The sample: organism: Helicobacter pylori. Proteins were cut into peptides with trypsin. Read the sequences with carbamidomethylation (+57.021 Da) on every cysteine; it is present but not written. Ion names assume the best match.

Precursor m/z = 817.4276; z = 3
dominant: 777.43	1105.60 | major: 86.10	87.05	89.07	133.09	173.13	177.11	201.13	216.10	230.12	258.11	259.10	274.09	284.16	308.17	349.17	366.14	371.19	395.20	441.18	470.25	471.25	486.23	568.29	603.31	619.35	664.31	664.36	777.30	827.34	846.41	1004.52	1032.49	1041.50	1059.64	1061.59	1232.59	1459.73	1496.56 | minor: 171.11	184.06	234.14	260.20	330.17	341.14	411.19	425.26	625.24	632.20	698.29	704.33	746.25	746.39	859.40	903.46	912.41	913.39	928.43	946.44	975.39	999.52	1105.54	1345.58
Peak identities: 234.14 y_2 +SK | 349.17 y_3 +D | 777.43 y_7 | 1105.60 y_10 +TNI | 1232.59 b_11
Possible sequences: {"SLKN(deam)TTQSLEEITNIITTIDSK": "50%", "SLKNTTQ(deam)SLEEITNIITTIDSK": "25%", "SLKNTTQSLEEITNIITTIDSK at M+1": "5%", "none of these": "20%"}
Measured neutral mass: 2449.261 Da